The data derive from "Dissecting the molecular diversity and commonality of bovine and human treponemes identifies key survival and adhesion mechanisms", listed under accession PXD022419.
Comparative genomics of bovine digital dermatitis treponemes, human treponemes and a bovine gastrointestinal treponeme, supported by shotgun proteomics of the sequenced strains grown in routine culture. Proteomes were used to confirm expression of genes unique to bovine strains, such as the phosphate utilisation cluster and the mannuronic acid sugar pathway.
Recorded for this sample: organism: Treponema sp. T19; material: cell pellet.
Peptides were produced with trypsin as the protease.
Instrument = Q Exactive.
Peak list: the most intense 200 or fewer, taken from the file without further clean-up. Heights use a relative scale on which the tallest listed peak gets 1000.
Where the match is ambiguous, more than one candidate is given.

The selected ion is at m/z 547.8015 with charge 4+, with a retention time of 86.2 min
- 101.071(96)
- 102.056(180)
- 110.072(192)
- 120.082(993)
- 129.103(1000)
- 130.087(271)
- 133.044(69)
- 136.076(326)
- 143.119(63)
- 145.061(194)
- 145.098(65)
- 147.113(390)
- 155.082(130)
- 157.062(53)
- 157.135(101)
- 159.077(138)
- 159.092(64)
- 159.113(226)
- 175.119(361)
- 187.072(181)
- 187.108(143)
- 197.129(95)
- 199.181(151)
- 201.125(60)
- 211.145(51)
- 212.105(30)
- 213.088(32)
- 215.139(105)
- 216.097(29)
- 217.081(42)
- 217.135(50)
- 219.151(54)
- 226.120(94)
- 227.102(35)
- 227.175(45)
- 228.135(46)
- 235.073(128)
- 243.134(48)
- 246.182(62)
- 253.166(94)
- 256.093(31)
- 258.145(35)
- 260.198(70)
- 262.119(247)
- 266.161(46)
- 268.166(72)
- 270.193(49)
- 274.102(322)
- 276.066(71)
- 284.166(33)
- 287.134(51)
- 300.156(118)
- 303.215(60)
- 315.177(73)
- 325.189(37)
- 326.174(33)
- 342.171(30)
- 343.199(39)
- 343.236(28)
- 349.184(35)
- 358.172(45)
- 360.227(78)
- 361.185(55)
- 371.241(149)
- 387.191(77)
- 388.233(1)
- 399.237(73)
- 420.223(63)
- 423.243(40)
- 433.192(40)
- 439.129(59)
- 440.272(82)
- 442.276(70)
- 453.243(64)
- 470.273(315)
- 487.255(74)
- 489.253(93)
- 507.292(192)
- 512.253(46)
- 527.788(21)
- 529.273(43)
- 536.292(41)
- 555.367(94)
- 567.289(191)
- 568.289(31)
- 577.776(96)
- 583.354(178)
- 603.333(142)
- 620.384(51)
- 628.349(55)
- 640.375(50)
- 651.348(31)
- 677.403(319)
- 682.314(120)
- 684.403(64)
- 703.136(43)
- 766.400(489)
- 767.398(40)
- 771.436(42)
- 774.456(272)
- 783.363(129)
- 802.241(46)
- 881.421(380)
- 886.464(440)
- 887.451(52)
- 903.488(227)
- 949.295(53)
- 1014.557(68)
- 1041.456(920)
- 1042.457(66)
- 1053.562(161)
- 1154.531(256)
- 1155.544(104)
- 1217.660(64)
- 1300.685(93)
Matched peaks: 129.103 -> y1-H2O, 120.082 -> imm. F, 886.464 -> b8, 147.113 -> y1, 677.403 -> y6, 470.273 -> b4, 774.456 -> y7, 130.087 -> y1-NH3, 507.292 -> y4, 102.056 -> imm. E, 583.354 -> b5, 371.241 -> a3, 253.166 -> b2-NH3, 1300.685 -> b12, 360.227 -> y3, 399.237 -> b3, 268.166 -> int PGI, 442.276 -> a4, 1014.557 -> b9, 684.403 -> b6, 453.243 -> b4-NH3, 246.182 -> y2, 361.185 -> int FNV, 628.349 -> int PGIFNV, 620.384 -> y5, 287.134 -> int TAN, 270.193 -> b2, 771.436 -> b7, 343.199 -> y3-NH3
Rank 1: IREALTSDKTANNPGIFNVK
Probability: 99%
Modified residues: none | Elemental formula: C95H158N28O31 | Monoisotopic mass: 2187.1648 Da | Precursor error: +5.5 ppm | Share of listed intensity explained: 38% | Cleavages seen: 16 of 19 | Protein: Phosphate/phosphite/phosphonate ABC transporter, periplasmic binding protein (HMPREF9195_00024, A0AA87TFY4) | Measured neutral mass: 2187.177 Da | Residues the ladder does not order: I1-R2, T10-N12
Further peaks fit a co-eluting peptide: VSGELLC[+57.0215]DYYHKR [z=3] - 175.119 -> y1, 187.108 -> b2, 303.215 -> y2, 440.272 -> y3, 603.333 -> y4, 766.400 -> y5, 1041.456 -> y7